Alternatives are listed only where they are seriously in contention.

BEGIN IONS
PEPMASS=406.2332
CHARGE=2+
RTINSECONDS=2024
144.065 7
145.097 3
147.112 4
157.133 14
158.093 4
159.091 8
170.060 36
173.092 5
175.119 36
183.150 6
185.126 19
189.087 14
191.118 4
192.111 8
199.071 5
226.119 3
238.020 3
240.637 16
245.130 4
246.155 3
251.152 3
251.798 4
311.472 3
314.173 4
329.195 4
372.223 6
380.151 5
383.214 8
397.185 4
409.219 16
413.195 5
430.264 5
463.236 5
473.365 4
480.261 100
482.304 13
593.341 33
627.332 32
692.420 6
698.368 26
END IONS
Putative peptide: IAFPHAR 0.99
Modified residues: none
Molecular formula: C38H58N12O8
Calculated mass: 810.4501 Da
Precursor mass error: +2.2 ppm
Intensity explained: 55%
Cleavages seen: 6 of 6
Observed mass: 810.452 Da
Order not shown by the fragments: none
Labelled peaks:
a2+: 157.13
y1-NH3+: 158.09
y1+: 175.12
b2+: 185.13
y4++: 240.64
FP internal: 245.13
y2+: 246.16
y5++: 314.17
y3+: 383.21
y4-NH3+: 463.24
y4+: 480.26
y5+: 627.33
y6+: 698.37

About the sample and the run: The biological material was derived from Arabidopsis thaliana. Cleaved with trypsin.